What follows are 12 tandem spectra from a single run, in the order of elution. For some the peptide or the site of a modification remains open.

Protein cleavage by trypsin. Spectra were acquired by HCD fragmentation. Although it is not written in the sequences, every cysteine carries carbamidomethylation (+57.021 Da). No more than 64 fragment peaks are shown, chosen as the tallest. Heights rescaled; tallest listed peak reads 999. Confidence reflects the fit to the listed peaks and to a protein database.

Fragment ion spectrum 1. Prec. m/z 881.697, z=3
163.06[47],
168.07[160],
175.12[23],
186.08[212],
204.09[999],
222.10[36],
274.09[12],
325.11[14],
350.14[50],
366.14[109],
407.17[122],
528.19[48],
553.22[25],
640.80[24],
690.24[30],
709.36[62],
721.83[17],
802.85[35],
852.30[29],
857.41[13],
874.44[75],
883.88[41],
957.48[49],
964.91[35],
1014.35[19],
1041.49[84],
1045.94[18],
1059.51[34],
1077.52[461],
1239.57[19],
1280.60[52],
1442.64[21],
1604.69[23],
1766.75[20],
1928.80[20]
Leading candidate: no confident match

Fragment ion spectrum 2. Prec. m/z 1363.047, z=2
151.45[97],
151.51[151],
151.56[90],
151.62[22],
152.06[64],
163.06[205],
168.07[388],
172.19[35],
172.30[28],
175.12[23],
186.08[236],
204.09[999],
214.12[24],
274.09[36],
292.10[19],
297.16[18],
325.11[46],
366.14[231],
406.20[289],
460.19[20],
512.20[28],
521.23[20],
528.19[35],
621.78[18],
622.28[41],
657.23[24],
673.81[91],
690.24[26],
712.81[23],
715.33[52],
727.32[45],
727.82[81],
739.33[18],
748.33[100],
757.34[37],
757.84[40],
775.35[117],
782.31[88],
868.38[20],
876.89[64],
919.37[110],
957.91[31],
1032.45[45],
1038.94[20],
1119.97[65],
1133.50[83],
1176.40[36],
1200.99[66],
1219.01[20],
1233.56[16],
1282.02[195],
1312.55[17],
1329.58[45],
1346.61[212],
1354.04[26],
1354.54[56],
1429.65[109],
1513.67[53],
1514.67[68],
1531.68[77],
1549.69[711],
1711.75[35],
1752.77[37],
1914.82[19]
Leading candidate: N[Glycan:HexNAc2Hex6]VTLHCTDGSSR (90%)
Interpreted peaks:
151.45[97] none,
151.51[151] none,
151.56[90] none,
151.62[22] none,
152.06[64] none,
163.06[205] none,
168.07[388] HexNAc-2H2O oxonium,
172.19[35] none,
172.30[28] none,
175.12[23] y1,
186.08[236] HexNAc-H2O oxonium,
204.09[999] HexNAc oxonium,
214.12[24] b2,
274.09[36] none,
292.10[19] none,
297.16[18] b3-H2O,
325.11[46] none,
366.14[231] HexHexNAc oxonium,
406.20[289] y4,
460.19[20] y8(2+),
512.20[28] none,
521.23[20] y5,
528.19[35] Hex2HexNAc oxonium,
621.78[18] none,
622.28[41] y6,
657.23[24] none,
673.81[91] Y0(2+),
690.24[26] none,
712.81[23] none,
715.33[52] none,
727.32[45] none,
727.82[81] none,
739.33[18] none,
748.33[100] none,
757.34[37] none,
757.84[40] none,
775.35[117] Y1(2+),
782.31[88] y7,
868.38[20] none,
876.89[64] Y2(2+),
919.37[110] y8,
957.91[31] Y3(2+),
1032.45[45] y9,
1038.94[20] Y4(2+),
1119.97[65] Y5(2+),
1133.50[83] y10,
1176.40[36] none,
1200.99[66] none,
1219.01[20] none,
1233.56[16] none,
1282.02[195] none,
1312.55[17] none,
1329.58[45] none,
1346.61[212] Y0,
1354.04[26] none,
1354.54[56] none,
1429.65[109] none,
1513.67[53] none,
1514.67[68] none,
1531.68[77] none,
1549.69[711] Y1,
1711.75[35] none,
1752.77[37] Y2,
1914.82[19] Y3

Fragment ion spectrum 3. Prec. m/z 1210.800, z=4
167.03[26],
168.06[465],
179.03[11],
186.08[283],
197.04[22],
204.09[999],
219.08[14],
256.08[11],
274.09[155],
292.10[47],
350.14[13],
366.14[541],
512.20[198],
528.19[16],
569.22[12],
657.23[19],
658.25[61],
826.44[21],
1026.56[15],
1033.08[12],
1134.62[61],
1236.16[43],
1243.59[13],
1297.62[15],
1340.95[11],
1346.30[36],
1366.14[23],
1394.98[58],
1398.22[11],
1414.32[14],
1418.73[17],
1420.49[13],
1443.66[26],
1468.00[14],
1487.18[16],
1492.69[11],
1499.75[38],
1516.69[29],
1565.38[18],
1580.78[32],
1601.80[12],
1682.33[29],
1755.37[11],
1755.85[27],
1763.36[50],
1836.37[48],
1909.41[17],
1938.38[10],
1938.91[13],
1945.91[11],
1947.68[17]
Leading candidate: unidentified

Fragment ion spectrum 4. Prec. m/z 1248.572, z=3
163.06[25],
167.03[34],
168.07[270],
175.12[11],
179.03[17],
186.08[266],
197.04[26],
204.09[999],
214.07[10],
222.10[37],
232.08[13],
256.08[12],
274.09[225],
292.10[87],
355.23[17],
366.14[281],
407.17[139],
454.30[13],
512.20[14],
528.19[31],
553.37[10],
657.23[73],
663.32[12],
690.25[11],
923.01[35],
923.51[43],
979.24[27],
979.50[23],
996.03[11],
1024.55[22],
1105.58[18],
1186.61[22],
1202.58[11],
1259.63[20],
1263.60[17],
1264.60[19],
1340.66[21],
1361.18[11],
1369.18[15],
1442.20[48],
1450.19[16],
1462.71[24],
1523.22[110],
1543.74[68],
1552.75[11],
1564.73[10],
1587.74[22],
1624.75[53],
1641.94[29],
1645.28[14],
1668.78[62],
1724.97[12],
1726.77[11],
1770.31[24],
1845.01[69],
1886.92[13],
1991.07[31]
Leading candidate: LLQVVYLHSNN[Glycan:HexNAc5Hex4Fuc1NeuAc1]ITK picked at isotope +1 (90%)
Interpreted peaks:
163.06[25] none,
167.03[34] none,
168.07[270] HexNAc-2H2O oxonium,
175.12[11] none,
179.03[17] none,
186.08[266] HexNAc-H2O oxonium,
197.04[26] none,
204.09[999] HexNAc oxonium,
214.07[10] none,
222.10[37] none,
232.08[13] none,
256.08[12] none,
274.09[225] NeuAc-H2O oxonium,
292.10[87] NeuAc oxonium,
355.23[17] b3,
366.14[281] HexHexNAc oxonium,
407.17[139] none,
454.30[13] b4,
512.20[14] HexHexNAcFuc oxonium,
528.19[31] Hex2HexNAc oxonium,
553.37[10] b5,
657.23[73] HexHexNAcNeuAc oxonium,
663.32[12] none,
690.25[11] none,
923.01[35] Y1(2+),
923.51[43] Y1(2+) iso1,
979.24[27] none,
979.50[23] none,
996.03[11] Y1+Fuc(2+),
1024.55[22] Y2(2+),
1105.58[18] Y3(2+),
1186.61[22] Y4(2+),
1202.58[11] none,
1259.63[20] none,
1263.60[17] none,
1264.60[19] none,
1340.66[21] none,
1361.18[11] none,
1369.18[15] none,
1442.20[48] none,
1450.19[16] none,
1462.71[24] none,
1523.22[110] none,
1543.74[68] none,
1552.75[11] none,
1564.73[10] none,
1587.74[22] none,
1624.75[53] none,
1641.94[29] Y0,
1645.28[14] none,
1668.78[62] none,
1724.97[12] none,
1726.77[11] none,
1770.31[24] none,
1845.01[69] Y1,
1886.92[13] none,
1991.07[31] Y1+Fuc

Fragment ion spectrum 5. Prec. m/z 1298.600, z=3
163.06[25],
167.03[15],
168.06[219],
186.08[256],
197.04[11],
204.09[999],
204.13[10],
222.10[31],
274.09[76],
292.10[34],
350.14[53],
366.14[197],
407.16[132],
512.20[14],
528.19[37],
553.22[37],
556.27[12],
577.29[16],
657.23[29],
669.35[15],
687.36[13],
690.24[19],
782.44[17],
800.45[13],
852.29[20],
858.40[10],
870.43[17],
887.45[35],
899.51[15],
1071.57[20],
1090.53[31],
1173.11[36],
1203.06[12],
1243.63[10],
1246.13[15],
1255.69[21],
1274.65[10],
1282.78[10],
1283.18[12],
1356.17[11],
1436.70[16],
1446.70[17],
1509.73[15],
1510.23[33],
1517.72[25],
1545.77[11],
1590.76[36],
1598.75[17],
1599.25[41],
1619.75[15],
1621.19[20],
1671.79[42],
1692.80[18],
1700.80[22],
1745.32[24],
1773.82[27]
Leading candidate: SLTQGSLIVGDLAPVNGTSQGK plus an N-glycan near 1752 Da; its composition is open (90%)
Interpreted peaks:
163.06[25] none,
167.03[15] none,
168.06[219] HexNAc-2H2O oxonium,
186.08[256] HexNAc-H2O oxonium,
197.04[11] none,
204.09[999] HexNAc oxonium,
204.13[10] y2,
222.10[31] none,
274.09[76] NeuAc-H2O oxonium,
292.10[34] NeuAc oxonium,
350.14[53] none,
366.14[197] HexHexNAc oxonium,
407.16[132] none,
512.20[14] none,
528.19[37] Hex2HexNAc oxonium,
553.22[37] none,
556.27[12] b6-H2O,
577.29[16] y6,
657.23[29] HexHexNAcNeuAc oxonium,
669.35[15] b7-H2O,
687.36[13] b7,
690.24[19] none,
782.44[17] b8-H2O,
800.45[13] b8,
852.29[20] none,
858.40[10] none,
870.43[17] y9-NH3,
887.45[35] y9,
899.51[15] b9,
1071.57[20] b11,
1090.53[31] none,
1173.11[36] Y1(2+),
1203.06[12] none,
1243.63[10] y13,
1246.13[15] none,
1255.69[21] b13,
1274.65[10] Y2(2+),
1282.78[10] none,
1283.18[12] none,
1356.17[11] none,
1436.70[16] Y4(2+),
1446.70[17] none,
1509.73[15] none,
1510.23[33] none,
1517.72[25] Y5(2+),
1545.77[11] none,
1590.76[36] none,
1598.75[17] none,
1599.25[41] none,
1619.75[15] none,
1621.19[20] none,
1671.79[42] none,
1692.80[18] none,
1700.80[22] none,
1745.32[24] none,
1773.82[27] none

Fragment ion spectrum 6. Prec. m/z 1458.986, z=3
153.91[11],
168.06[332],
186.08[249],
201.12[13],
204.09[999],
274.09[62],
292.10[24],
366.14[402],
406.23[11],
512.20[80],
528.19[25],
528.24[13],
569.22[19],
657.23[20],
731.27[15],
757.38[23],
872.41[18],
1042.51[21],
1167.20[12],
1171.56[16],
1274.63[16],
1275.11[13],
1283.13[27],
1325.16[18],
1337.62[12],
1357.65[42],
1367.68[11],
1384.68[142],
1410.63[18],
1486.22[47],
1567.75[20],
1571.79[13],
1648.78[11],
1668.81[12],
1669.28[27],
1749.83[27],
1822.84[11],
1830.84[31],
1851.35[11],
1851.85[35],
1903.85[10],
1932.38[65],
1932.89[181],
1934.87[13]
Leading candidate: DLQGNPIANATISVEGIDHDVTSAK, glycosylated (about 1810 Da of glycan, composition uncertain) (90%)
Interpreted peaks:
153.91[11] none,
168.06[332] HexNAc-2H2O oxonium,
186.08[249] HexNAc-H2O oxonium,
201.12[13] a2,
204.09[999] HexNAc oxonium,
274.09[62] none,
292.10[24] none,
366.14[402] HexHexNAc oxonium,
406.23[11] y4,
512.20[80] HexHexNAcFuc oxonium,
528.19[25] Hex2HexNAc oxonium,
528.24[13] b5,
569.22[19] none,
657.23[20] none,
731.27[15] none,
757.38[23] y7,
872.41[18] y8,
1042.51[21] y10,
1167.20[12] none,
1171.56[16] y11,
1274.63[16] none,
1275.11[13] none,
1283.13[27] Y0(2+),
1325.16[18] none,
1337.62[12] none,
1357.65[42] y13,
1367.68[11] none,
1384.68[142] Y1(2+),
1410.63[18] none,
1486.22[47] Y2(2+),
1567.75[20] none,
1571.79[13] y15,
1648.78[11] none,
1668.81[12] none,
1669.28[27] none,
1749.83[27] none,
1822.84[11] none,
1830.84[31] none,
1851.35[11] none,
1851.85[35] none,
1903.85[10] none,
1932.38[65] none,
1932.89[181] none,
1934.87[13] none

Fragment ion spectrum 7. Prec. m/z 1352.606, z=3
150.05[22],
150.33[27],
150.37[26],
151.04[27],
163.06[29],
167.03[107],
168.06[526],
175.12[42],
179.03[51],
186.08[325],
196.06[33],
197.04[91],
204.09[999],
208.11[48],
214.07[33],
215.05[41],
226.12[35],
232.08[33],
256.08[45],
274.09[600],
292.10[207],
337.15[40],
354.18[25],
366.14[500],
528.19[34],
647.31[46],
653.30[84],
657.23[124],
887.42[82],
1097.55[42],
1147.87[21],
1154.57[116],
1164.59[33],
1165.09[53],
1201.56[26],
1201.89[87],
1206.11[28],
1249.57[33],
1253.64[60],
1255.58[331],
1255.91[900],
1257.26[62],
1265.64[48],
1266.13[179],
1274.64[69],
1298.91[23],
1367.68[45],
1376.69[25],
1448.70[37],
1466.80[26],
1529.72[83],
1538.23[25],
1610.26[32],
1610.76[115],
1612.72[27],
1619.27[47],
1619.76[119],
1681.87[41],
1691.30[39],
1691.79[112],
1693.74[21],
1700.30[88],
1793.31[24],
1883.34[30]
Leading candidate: QPQPNVSELVVGPLPHPSYMR with an N-glycan of about 1711 Da, composition not settled (90%)
Interpreted peaks:
150.05[22] none,
150.33[27] none,
150.37[26] none,
151.04[27] none,
163.06[29] none,
167.03[107] none,
168.06[526] HexNAc-2H2O oxonium,
175.12[42] y1,
179.03[51] none,
186.08[325] HexNAc-H2O oxonium,
196.06[33] none,
197.04[91] none,
204.09[999] HexNAc oxonium,
208.11[48] b2-H2O,
214.07[33] none,
215.05[41] none,
226.12[35] b2,
232.08[33] none,
256.08[45] none,
274.09[600] NeuAc-H2O oxonium,
292.10[207] NeuAc oxonium,
337.15[40] b3-NH3,
354.18[25] b3,
366.14[500] HexHexNAc oxonium,
528.19[34] Hex2HexNAc oxonium,
647.31[46] b6-NH3,
653.30[84] y5,
657.23[124] HexHexNAcNeuAc oxonium,
887.42[82] y7,
1097.55[42] y9,
1147.87[21] none,
1154.57[116] y10,
1164.59[33] none,
1165.09[53] none,
1201.56[26] none,
1201.89[87] none,
1206.11[28] none,
1249.57[33] none,
1253.64[60] y11,
1255.58[331] none,
1255.91[900] none,
1257.26[62] none,
1265.64[48] none,
1266.13[179] none,
1274.64[69] Y1(2+),
1298.91[23] none,
1367.68[45] none,
1376.69[25] none,
1448.70[37] none,
1466.80[26] none,
1529.72[83] none,
1538.23[25] Y4(2+),
1610.26[32] none,
1610.76[115] none,
1612.72[27] none,
1619.27[47] Y5(2+),
1619.76[119] Y5(2+) iso1,
1681.87[41] y15,
1691.30[39] none,
1691.79[112] none,
1693.74[21] none,
1700.30[88] none,
1793.31[24] none,
1883.34[30] none

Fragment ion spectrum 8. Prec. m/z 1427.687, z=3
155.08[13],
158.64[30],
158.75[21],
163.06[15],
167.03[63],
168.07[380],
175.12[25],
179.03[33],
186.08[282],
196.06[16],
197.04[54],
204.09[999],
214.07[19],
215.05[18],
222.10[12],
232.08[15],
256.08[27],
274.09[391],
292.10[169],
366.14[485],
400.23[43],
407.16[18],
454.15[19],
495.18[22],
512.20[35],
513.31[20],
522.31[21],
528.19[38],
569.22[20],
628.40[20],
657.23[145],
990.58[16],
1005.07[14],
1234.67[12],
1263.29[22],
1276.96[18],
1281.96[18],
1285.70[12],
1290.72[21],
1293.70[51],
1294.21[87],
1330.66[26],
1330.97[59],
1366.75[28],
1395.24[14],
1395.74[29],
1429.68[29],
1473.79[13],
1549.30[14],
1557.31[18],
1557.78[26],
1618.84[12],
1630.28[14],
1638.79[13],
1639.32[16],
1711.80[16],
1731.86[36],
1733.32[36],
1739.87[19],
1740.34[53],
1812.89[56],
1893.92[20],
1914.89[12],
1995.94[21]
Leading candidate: no peptide assigned

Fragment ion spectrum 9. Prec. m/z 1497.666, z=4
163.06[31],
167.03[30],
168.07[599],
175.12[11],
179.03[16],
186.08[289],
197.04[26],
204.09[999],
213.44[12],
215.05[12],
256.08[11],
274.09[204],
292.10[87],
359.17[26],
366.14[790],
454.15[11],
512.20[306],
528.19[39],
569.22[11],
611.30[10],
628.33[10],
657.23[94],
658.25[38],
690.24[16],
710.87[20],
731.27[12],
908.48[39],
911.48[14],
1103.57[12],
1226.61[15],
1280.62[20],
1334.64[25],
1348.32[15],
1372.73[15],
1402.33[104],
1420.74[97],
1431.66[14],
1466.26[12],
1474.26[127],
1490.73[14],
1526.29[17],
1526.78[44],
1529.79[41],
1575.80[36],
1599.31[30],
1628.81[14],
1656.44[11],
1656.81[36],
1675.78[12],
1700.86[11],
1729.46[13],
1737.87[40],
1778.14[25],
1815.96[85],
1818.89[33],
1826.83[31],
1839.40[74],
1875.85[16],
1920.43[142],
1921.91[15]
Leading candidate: none found

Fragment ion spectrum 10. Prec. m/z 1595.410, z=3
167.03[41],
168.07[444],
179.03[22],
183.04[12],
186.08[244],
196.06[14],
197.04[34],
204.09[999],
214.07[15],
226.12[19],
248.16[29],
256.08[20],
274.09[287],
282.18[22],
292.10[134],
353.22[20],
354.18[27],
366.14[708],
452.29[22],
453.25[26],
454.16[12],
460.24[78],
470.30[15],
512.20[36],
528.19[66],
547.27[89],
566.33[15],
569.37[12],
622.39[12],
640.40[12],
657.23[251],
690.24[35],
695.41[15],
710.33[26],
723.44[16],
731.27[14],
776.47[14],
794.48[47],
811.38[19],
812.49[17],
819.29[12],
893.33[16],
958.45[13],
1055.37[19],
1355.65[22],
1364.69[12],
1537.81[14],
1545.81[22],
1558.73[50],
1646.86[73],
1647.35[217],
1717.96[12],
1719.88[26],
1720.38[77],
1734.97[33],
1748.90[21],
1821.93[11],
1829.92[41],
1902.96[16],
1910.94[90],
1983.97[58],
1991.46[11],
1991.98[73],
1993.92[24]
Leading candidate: VTVLGVATAPQQVLSNGVPVSN[Glycan:HexNAc3Hex4Fuc1NeuAc1]FTYSPDTK (90%)
Interpreted peaks:
167.03[41] none,
168.07[444] HexNAc-2H2O oxonium,
179.03[22] none,
183.04[12] none,
186.08[244] HexNAc-H2O oxonium,
196.06[14] none,
197.04[34] none,
204.09[999] HexNAc oxonium,
214.07[15] none,
226.12[19] int. PQ,
248.16[29] y2,
256.08[20] none,
274.09[287] NeuAc-H2O oxonium,
282.18[22] b3-H2O,
292.10[134] NeuAc oxonium,
353.22[20] int. GVPV,
354.18[27] int. PQQ,
366.14[708] HexHexNAc oxonium,
452.29[22] b5-H2O,
453.25[26] int. PQQV,
454.16[12] none,
460.24[78] y4,
470.30[15] b5,
512.20[36] HexHexNAcFuc oxonium,
528.19[66] Hex2HexNAc oxonium,
547.27[89] y5,
566.33[15] int. PQQVL,
569.37[12] b6,
622.39[12] b7-H2O,
640.40[12] b7,
657.23[251] HexHexNAcNeuAc oxonium,
690.24[35] none,
695.41[15] none,
710.33[26] y6,
723.44[16] b8-H2O,
731.27[14] none,
776.47[14] none,
794.48[47] b9-H2O,
811.38[19] y7,
812.49[17] b9,
819.29[12] none,
893.33[16] none,
958.45[13] y8,
1055.37[19] none,
1355.65[22] y12,
1364.69[12] none,
1537.81[14] none,
1545.81[22] none,
1558.73[50] none,
1646.86[73] Y1(2+),
1647.35[217] Y1(2+) iso1,
1717.96[12] b18-NH3,
1719.88[26] Y1+Fuc(2+),
1720.38[77] Y1+Fuc(2+) iso1,
1734.97[33] b18,
1748.90[21] none,
1821.93[11] none,
1829.92[41] none,
1902.96[16] none,
1910.94[90] none,
1983.97[58] none,
1991.46[11] Y5(2+),
1991.98[73] none,
1993.92[24] none

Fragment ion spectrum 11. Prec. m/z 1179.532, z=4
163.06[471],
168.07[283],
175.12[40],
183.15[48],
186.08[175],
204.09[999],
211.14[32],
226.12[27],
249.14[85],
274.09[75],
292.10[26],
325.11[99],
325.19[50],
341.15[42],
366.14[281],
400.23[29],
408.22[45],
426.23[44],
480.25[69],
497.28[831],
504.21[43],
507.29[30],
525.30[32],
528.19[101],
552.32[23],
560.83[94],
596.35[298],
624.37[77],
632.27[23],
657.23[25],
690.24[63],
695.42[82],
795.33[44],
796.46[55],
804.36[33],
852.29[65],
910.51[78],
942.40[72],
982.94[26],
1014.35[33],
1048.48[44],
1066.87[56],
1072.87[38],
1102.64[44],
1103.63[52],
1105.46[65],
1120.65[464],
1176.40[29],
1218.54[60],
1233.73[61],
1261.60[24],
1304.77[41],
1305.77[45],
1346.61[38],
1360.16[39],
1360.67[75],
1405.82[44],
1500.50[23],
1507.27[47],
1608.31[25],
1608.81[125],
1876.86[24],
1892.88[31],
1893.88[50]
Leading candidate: none found

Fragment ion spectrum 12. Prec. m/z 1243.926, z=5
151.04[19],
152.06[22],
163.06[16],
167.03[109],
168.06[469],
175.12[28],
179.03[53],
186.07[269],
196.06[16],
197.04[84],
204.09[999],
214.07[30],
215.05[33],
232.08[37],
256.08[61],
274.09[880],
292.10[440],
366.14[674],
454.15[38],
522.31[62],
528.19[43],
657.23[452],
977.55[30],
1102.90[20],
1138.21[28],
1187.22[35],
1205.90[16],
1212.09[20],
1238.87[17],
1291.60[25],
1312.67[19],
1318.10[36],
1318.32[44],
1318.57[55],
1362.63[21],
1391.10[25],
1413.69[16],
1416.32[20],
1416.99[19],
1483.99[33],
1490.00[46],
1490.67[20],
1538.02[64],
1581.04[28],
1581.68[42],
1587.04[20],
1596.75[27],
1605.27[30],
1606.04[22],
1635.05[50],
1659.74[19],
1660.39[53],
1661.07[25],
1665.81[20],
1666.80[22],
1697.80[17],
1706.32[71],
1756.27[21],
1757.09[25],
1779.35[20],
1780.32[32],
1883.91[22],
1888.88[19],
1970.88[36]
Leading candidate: IN[Glycan:HexNAc5Hex6Fuc1NeuAc3]GTQICPNDLVAFHDFSSDLENVPHLR (90%)
Interpreted peaks:
151.04[19] none,
152.06[22] none,
163.06[16] none,
167.03[109] none,
168.06[469] HexNAc-2H2O oxonium,
175.12[28] y1,
179.03[53] none,
186.07[269] HexNAc-H2O oxonium,
196.06[16] none,
197.04[84] none,
204.09[999] HexNAc oxonium,
214.07[30] none,
215.05[33] none,
232.08[37] none,
256.08[61] none,
274.09[880] NeuAc-H2O oxonium,
292.10[440] NeuAc oxonium,
366.14[674] HexHexNAc oxonium,
454.15[38] none,
522.31[62] y4,
528.19[43] Hex2HexNAc oxonium,
657.23[452] HexHexNAcNeuAc oxonium,
977.55[30] y8,
1102.90[20] none,
1138.21[28] none,
1187.22[35] none,
1205.90[16] none,
1212.09[20] none,
1238.87[17] none,
1291.60[25] y22(2+),
1312.67[19] none,
1318.10[36] none,
1318.32[44] none,
1318.57[55] none,
1362.63[21] none,
1391.10[25] none,
1413.69[16] y12,
1416.32[20] none,
1416.99[19] none,
1483.99[33] none,
1490.00[46] none,
1490.67[20] none,
1538.02[64] none,
1581.04[28] none,
1581.68[42] none,
1587.04[20] none,
1596.75[27] none,
1605.27[30] none,
1606.04[22] none,
1635.05[50] none,
1659.74[19] none,
1660.39[53] none,
1661.07[25] none,
1665.81[20] y14,
1666.80[22] y14 iso1,
1697.80[17] none,
1706.32[71] Y1(2+),
1756.27[21] none,
1757.09[25] none,
1779.35[20] Y1+Fuc(2+),
1780.32[32] none,
1883.91[22] y16,
1888.88[19] Y3(2+),
1970.88[36] none